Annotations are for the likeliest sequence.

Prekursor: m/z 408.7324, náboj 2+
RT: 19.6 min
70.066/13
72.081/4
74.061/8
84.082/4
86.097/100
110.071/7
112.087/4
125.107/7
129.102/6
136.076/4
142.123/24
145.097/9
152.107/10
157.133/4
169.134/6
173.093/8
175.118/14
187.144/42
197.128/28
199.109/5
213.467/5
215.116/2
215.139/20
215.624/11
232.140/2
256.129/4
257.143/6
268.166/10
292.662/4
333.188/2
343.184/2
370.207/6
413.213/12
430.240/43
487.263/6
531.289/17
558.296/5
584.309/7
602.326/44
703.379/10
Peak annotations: 175.118 is y1 +R; 232.140 is y2 +G; 333.188 is y3 +T; 430.240 is y4 +P; 215.624 is y4 2+; 531.289 is y5 +T; 602.326 is y6 +A; 703.379 is y7 +T; 215.139 is b2 +LT; 215.116 is y2-NH3; 413.213 is y4-NH3; 257.143 is y5-H2O 2+; 584.309 is y6-H2O; 292.662 is y6-H2O 2+; 343.184 is y7-H2O 2+; 197.128 is b2-H2O; 268.166 is b3-H2O; 187.144 is a2; 145.097 is internal TA-CO; 173.093 is internal TA; 199.109 is internal TP; 256.129 is internal PTG; 70.066 is imm(P); 74.061 is imm(T); 86.097 is imm(L/I); 112.087 is imm(R-NH3)
Peptide call: LTATPTGR
Chance of being right: 0.99
Explained intensity: 81% | Bond coverage: 7 of 7 | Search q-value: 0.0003 | From protein: Aminopeptidase (DPMN_193970, A0A9D3Y1E4) | Position in protein: 891-898 | Taxon: Dreissena polymorpha | Observed mass: 815.450 Da

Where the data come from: Sample: Dreissena polymorpha. Proteolysis: trypsin. Instrument for these spectra: Q Exactive HF.